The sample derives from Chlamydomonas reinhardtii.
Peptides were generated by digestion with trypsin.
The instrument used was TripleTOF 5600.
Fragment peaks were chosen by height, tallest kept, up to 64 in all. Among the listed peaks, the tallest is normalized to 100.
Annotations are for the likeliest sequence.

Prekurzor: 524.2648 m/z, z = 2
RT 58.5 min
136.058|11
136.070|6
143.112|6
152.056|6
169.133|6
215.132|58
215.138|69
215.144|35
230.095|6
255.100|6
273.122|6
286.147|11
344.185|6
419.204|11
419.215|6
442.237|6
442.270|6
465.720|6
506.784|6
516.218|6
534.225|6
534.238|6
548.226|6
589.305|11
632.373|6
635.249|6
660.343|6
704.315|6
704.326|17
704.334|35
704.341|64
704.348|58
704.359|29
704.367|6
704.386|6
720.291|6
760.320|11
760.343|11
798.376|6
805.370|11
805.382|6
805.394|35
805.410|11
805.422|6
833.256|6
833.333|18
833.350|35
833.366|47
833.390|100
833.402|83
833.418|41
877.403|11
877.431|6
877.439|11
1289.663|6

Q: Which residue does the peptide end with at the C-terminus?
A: Valine, i.e. V.

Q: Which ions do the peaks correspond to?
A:
215.138,y2
344.185,y3
877.403,y7
442.237,b4
589.305,b5
704.334,b6
833.390,b7
465.720,b8++
805.382,a7
419.204,int DRF

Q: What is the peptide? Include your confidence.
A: GIDRFDEPV [0.99]